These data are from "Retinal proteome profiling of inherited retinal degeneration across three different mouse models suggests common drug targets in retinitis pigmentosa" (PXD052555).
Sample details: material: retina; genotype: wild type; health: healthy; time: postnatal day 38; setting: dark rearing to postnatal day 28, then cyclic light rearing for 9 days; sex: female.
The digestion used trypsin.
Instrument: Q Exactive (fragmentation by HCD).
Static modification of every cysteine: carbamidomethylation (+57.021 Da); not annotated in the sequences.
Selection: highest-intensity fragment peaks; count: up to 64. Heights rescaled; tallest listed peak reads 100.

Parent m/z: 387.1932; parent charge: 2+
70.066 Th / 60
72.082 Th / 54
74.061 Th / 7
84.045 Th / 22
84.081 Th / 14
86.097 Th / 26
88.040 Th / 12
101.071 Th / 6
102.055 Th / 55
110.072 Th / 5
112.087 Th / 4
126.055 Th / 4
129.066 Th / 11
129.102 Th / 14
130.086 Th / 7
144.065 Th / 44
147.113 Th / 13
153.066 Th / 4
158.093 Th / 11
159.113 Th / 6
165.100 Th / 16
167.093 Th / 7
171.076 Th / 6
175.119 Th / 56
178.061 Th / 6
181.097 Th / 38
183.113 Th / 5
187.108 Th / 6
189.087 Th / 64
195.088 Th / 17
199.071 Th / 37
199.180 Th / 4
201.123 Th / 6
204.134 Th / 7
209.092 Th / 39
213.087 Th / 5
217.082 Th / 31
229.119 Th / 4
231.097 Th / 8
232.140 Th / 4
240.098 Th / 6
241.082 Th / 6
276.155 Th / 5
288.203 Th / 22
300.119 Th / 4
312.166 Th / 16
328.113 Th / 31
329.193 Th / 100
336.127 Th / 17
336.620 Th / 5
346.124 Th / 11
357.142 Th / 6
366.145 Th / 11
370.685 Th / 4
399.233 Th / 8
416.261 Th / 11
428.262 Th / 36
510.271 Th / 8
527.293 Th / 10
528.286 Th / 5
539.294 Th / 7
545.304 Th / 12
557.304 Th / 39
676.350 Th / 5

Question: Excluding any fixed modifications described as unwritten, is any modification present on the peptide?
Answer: No, none to report.

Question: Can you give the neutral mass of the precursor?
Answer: 772.372 Da, the result of (m/z minus 1.00728) times 2.

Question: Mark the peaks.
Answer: 175.119: y(1) +R, 232.140: y(2) +G, 329.193: y(3) +P, 428.262: y(4) +V, 557.304: y(5) +E, 217.082: b(2) +DT, 346.124: b(3) +E, 158.093: y(1)-NH3, 312.166: y(3)-NH3, 539.294: y(5)-H2O, 199.071: b(2)-H2O, 328.113: b(3)-H2O, 88.040: a(1), 189.087: a(2), 201.123: int EV-CO, 213.087: int TE-H2O, 229.119: int EV, 231.097: int TE, 70.066: immonium P, 72.082: immonium V, 74.061: immonium T, 84.045: immonium E-H2O, 102.055: immonium E, 112.087: immonium R-NH3

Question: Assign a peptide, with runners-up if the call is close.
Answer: {"DTEVPGR": "99%"}

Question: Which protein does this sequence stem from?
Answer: Rod outer segment membrane protein 1 (Rom1, P32958), residues 146 to 152.

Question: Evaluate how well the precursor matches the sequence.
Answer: theoretical_mz=387.1930; error=+0.4 ppm.

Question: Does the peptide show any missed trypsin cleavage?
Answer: None were missed.

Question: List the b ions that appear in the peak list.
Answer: b2 and b3.